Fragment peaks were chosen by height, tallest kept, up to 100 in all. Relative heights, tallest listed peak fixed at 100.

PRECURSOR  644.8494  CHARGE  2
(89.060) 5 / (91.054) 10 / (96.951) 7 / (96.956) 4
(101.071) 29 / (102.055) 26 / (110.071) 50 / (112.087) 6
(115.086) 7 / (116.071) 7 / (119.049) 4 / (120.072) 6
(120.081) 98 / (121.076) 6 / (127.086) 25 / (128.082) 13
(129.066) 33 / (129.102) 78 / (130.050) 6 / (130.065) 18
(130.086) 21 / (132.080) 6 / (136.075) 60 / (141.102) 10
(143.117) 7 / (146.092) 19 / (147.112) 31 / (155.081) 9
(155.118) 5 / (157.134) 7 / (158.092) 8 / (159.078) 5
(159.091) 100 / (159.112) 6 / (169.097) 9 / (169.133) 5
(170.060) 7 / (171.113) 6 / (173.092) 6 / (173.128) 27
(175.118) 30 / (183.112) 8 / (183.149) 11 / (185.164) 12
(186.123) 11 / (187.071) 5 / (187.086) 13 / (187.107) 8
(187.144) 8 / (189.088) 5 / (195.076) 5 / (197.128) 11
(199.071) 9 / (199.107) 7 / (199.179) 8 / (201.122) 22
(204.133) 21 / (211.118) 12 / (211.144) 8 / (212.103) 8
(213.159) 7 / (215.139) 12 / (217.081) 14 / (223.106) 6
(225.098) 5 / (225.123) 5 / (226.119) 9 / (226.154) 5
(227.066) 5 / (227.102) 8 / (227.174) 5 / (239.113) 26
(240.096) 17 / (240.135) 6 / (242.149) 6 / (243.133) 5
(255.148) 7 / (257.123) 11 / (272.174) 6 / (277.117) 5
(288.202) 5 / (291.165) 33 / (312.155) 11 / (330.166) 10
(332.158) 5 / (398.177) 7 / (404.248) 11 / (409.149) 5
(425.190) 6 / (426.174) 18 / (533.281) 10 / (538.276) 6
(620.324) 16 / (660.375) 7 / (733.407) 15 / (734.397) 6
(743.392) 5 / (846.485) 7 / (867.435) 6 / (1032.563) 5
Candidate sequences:
#1 QQWLLSELSGK [confident]
PTMs: none; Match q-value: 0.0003; Order taken from the database: S6-E7
Matched peaks: 159.091: imm W, 129.102: y(1)-H2O, 291.165: y(3), 147.112: y(1), 101.071: a(1), 102.055: imm E, 239.113: b(2)-H2O, 130.086: y(1)-NH3, 204.133: y(2), 426.174: b(3)-NH3, 240.096: b(2)-NH3, 620.324: y(6), 733.407: y(7), 257.123: b(2), 404.248: y(4), 186.123: y(2)-H2O, 312.155: internal-LSE-H2O, 330.166: internal-LSE, 187.107: y(2)-NH3, 846.485: y(8), 867.435: b(7)-H2O, 425.190: b(3)-H2O, 538.276: b(4)-H2O, 1032.563: y(9)

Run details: Enzyme used for proteolysis: trypsin. Fragment ions were generated by HCD.